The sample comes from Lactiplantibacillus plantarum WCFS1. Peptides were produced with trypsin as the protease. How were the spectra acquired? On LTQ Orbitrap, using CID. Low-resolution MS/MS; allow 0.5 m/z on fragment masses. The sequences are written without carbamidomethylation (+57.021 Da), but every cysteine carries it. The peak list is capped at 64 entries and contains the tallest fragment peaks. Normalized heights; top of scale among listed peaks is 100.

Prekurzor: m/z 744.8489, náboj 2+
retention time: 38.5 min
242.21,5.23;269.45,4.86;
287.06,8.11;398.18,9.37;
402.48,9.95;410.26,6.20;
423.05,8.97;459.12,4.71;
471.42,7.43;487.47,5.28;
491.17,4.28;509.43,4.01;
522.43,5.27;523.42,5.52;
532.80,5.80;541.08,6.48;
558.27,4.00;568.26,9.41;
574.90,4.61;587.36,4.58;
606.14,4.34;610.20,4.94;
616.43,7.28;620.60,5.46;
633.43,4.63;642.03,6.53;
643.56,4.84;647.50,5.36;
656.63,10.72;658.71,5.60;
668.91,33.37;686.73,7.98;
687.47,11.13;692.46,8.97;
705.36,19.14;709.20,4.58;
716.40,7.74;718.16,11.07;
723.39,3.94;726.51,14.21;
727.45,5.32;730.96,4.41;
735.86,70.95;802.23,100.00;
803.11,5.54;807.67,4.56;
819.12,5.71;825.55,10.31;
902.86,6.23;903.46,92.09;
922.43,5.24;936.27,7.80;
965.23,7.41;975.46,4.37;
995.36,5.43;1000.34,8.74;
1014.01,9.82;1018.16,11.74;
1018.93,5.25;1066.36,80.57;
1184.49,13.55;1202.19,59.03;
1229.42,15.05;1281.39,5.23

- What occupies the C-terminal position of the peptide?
  That is methionine (M).

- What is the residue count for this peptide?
  13 residues long.

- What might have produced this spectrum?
  STAYYTPSFAIHM
Match confidence: very high
Other contenders: n/a

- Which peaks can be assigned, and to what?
  287.06 → y2+
705.36 → y6+
802.23 → y7+
903.46 → y8+
1066.36 → y9+
1229.42 → y10+
423.05 → b4+
1018.16 → b9+
1202.19 → b11+
692.46 → y12-H2O++
568.26 → b5-H2O+
1000.34 → b9-H2O+
1184.49 → b11-H2O+
558.27 → a5+
735.86 → parent-H2O++
803.11 → y7+ iso1

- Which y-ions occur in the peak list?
  y2, y6, y7, y8, y9 and y10.

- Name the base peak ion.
  At m/z 802.23: y7+, corresponding to the last 7 residues (PSFAIHM), charge 1+.

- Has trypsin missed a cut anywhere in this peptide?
  No site was missed.